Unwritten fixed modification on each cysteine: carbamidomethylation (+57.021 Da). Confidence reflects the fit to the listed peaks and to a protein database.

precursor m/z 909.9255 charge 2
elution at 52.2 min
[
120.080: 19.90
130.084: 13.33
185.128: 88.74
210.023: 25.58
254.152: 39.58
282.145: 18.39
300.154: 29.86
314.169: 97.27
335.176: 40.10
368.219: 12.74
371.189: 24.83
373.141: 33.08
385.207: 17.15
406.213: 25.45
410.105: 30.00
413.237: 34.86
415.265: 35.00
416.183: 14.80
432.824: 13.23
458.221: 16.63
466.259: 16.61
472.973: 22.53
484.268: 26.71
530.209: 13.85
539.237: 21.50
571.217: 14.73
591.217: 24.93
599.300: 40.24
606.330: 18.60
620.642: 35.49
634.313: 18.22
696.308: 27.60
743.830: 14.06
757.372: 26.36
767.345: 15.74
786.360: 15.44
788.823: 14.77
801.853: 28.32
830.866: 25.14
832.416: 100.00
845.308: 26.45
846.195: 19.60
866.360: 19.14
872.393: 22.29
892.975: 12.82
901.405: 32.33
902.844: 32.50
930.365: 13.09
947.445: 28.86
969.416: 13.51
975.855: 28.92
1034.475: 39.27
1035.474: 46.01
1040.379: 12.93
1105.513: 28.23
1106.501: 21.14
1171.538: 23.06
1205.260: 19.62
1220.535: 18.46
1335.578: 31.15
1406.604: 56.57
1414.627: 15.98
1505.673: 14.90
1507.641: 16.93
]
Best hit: LAEVADDASDPETVAGMK
P(correct): 99%
Calculated mass: 1817.8353 Da | Explained intensity: 51% | Cleavages seen: 12 of 17 | Order taken from the database: L1-A2, P11-E12, T13-V14, G16-K18
Fragment ions: y8 = 832.416, b3 = 314.169, b2 = 185.128, y14 = 1406.604, y10 isotope = 1035.474, b6 = 599.300, y3 = 335.176, y10 = 1034.475, b4 = 413.237, prec-NH3^2 = 901.405, y13 = 1335.578, internal AEV = 300.154, y9 = 947.445, y11 = 1105.513, y4 = 406.213, internal AEVA = 371.189, b9 = 872.393, y6 = 606.330, y12 = 1220.535, internal AEV-H2O = 282.145, b5-H2O = 466.259, b8-H2O = 767.345, y15 = 1505.673, b10-H2O = 969.416, y1-NH3 = 130.084

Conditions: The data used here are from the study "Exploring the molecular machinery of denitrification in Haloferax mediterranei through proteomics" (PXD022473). The sample was sourced from Haloferax mediterranei ATCC 33500. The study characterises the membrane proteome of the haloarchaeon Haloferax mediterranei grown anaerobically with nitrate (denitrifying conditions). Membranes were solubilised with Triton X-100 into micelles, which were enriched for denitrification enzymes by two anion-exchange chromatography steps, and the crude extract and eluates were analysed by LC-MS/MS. Sample details: strain: R-4 (ATCC 33500); material: membrane fraction (detergent micelles); genotype: wild type; treatment: anaerobic with 50 mM nitrate (denitrifying); time: 6 days anaerobic incubation; medium: 20% salt water with 0.5% yeast extract; extract: Triton X-100 solubilised membrane proteins; method: reversed-phase peptide LC, positive ESI QTOF, Auto MS/MS. Proteolytic enzyme: trypsin. For these spectra the fragmentation method was CID.